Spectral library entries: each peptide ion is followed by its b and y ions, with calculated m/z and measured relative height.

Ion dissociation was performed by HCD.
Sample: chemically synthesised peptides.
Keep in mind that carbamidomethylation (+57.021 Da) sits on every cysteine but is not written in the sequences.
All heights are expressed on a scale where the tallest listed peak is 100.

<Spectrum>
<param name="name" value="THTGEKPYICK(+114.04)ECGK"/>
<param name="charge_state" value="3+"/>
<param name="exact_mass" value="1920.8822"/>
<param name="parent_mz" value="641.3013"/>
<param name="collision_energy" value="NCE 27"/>
<mz_values>1268.576 1008.460 895.376 888.396 842.395 791.871 763.361 751.373 735.345 698.839 654.321 634.792 526.226 514.264 504.734 457.722 448.192 364.165 340.162 239.114 204.134 147.113</mz_values>
<intensity_values>10 6 14 3 100 26 3 2 5 4 2 8 2 3 1 3 3 4 7 52 3 2</intensity_values>
<ion>"y9" "y7" "y6" "b14^2" "y13^2" "y12^2" "y11^2" "b7" "y5" "y10^2" "b6" "y9^2" "b5" "b9^2" "y7^2" "b8^2" "y6^2" "y3" "b3" "b2" "y2" "y1"</ion>
</Spectrum>

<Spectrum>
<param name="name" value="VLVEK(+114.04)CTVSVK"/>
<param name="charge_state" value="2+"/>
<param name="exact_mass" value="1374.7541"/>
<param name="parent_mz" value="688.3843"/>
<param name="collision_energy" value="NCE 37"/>
<mz_values>1276.693 1163.609 1064.541 935.498 693.360 582.308 533.329 532.774 468.253 432.282 333.213 312.228 246.181 213.160 147.113</mz_values>
<intensity_values>6 45 55 34 45 6 15 7 4 15 34 7 13 100 38</intensity_values>
<ion>"y10" "y9" "y8" "y7" "y6" "y9^2" "y5" "y8^2" "y7^2" "y4" "y3" "b3" "y2" "b2" "y1"</ion>
</Spectrum>

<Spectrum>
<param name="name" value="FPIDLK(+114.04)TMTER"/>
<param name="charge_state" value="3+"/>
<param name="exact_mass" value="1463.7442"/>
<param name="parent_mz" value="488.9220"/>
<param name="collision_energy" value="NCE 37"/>
<mz_values>1220.630 1107.546 992.519 879.435 637.297 586.324 536.250 473.239 440.221 405.209 358.213 319.152 304.162 245.128 175.119</mz_values>
<intensity_values>3 18 6 11 100 8 50 17 2 50 4 2 8 14 26</intensity_values>
<ion>"y9" "y8" "y7" "y6" "y5" "b5" "y4" "b4" "y6^2" "y3" "b3" "y5^2" "y2" "b2" "y1"</ion>
</Spectrum>

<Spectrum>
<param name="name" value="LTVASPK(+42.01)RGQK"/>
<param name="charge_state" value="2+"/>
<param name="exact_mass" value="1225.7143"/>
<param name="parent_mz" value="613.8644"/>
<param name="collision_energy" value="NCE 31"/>
<mz_values>1113.637 1080.616 1012.590 952.557 913.521 842.484 755.452 739.435 658.399 557.322 506.799 488.294 472.277 457.264 421.746 385.245 378.230 332.193 314.207 215.139 147.113</mz_values>
<intensity_values>6 10 42 2 100 95 90 2 5 42 62 5 1 35 31 10 17 2 11 39 13</intensity_values>
<ion>"y10" "b10" "y9" "b9" "y8" "y7" "y6" "b7" "y5" "y10^2" "y9^2" "y4" "b5" "y8^2" "y7^2" "b4" "y6^2" "y3" "b3" "b2" "y1"</ion>
</Spectrum>

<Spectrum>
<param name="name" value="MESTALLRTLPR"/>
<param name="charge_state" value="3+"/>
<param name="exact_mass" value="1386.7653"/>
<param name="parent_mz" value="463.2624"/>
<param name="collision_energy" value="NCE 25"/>
<mz_values>628.870 564.348 520.832 470.309 434.790 261.090</mz_values>
<intensity_values>59 100 7 3 1 11</intensity_values>
<ion>"y11^2" "y10^2" "y9^2" "y8^2" "y7^2" "b2"</ion>
</Spectrum>

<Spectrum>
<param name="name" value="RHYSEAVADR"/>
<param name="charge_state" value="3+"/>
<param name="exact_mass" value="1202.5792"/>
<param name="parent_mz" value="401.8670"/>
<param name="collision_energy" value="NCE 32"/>
<mz_values>747.363 744.342 673.305 660.331 544.263 531.289 460.251 457.231 372.675 361.183 337.156 294.167 290.146 272.635 230.629 229.119 175.119 147.587</mz_values>
<intensity_values>19 29 40 22 13 58 57 19 15 100 25 68 11 38 6 20 70 11</intensity_values>
<ion>"y7" "b6" "b5" "y6" "b4" "y5" "y4" "b3" "b6^2" "y3" "b5^2" "b2" "y2" "b4^2" "y4^2" "b3^2" "y1" "b2^2"</ion>
</Spectrum>

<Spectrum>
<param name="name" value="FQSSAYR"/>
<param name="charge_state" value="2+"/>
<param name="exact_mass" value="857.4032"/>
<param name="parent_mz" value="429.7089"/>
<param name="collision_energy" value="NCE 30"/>
<mz_values>711.342 583.283 496.251 409.219 363.166 338.182 276.134 175.119</mz_values>
<intensity_values>14 100 12 4 1 4 14 8</intensity_values>
<ion>"y6" "y5" "y4" "y3" "b3" "y2" "b2" "y1"</ion>
</Spectrum>

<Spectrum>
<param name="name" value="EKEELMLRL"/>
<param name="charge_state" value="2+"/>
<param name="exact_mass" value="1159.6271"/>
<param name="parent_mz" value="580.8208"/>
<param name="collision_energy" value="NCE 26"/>
<mz_values>903.497 873.439 774.454 760.355 645.412 629.314 532.328 516.299 516.230 515.273 401.287 387.187 288.203 258.145 132.102</mz_values>
<intensity_values>100 2 41 2 33 4 38 28 2 23 14 14 10 7 1</intensity_values>
<ion>"y7" "b7" "y6" "b6" "y5" "b5" "y4" "y8^2" "b4" "b8^2" "y3" "b3" "y2" "b2" "y1"</ion>
</Spectrum>

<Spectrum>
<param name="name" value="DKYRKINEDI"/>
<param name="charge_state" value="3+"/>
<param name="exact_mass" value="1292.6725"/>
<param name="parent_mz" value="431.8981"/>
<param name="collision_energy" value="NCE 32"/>
<mz_values>804.473 691.389 581.796 563.294 525.783 524.283 459.761 407.193 402.740 346.198 247.129 244.129 132.102</mz_values>
<intensity_values>10 5 100 5 8 54 20 3 10 2 13 10 55</intensity_values>
<ion>"b6" "b5" "b9^2" "b4" "y8^2" "b8^2" "b7^2" "b3" "b6^2" "b5^2" "y2" "b2" "y1"</ion>
</Spectrum>

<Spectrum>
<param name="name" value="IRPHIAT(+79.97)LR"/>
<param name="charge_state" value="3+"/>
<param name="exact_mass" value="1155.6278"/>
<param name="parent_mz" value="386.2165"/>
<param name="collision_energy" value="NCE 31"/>
<mz_values>617.388 540.254 504.304 344.716 309.198 288.203 270.192 252.656 175.119</mz_values>
<intensity_values>1 2 100 2 4 15 10 26 21</intensity_values>
<ion>"b5" "y4" "b4" "b6^2" "b5^2" "y2" "b2" "b4^2" "y1"</ion>
</Spectrum>